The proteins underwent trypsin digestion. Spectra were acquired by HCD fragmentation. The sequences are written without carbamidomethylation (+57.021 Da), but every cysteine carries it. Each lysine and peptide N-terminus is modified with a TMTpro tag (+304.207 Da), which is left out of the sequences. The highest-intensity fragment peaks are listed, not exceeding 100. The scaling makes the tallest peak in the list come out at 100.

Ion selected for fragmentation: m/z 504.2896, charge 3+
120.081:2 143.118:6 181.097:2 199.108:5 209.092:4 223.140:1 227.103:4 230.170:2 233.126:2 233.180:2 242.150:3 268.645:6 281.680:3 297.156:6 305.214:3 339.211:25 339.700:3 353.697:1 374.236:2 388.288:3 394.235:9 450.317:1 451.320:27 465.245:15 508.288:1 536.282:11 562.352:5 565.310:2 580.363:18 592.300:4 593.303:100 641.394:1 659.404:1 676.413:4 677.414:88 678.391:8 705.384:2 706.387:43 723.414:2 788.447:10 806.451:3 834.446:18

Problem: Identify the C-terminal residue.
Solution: Lysine, i.e. K.

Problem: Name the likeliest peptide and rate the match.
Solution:
1. CAGIQPEK (99%)

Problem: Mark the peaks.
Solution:
| m/z | ion |
|---|---|
| 451.320 | y1 |
| 580.363 | y2 |
| 677.414 | y3 |
| 339.211 | y3^2 |
| 465.245 | b1 |
| 536.282 | b2 |
| 593.303 | b3 |
| 706.387 | b4 |
| 834.446 | b5 |
| 562.352 | y2-H2O |
| 281.680 | y2-H2O^2 |
| 659.404 | y3-H2O |
| 788.447 | y4-NH3 |
| 394.235 | y4-H2O^2 |
| 508.288 | a2 |
| 565.310 | a3 |
| 678.391 | a4 |
| 806.451 | a5 |
| 199.108 | internal-PE-CO |
| 209.092 | internal-PE-H2O |
| 227.103 | internal-PE |
| 242.150 | internal-IQ |
| 305.214 | whole tag |

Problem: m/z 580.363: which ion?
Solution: The signal at m/z 580.363 corresponds to y2, namely the last 2 residues (EK), charge 1+.

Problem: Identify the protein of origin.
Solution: NAD-dependent malic enzyme, mitochondrial (Me2, Q99KE1), residues 190 to 197.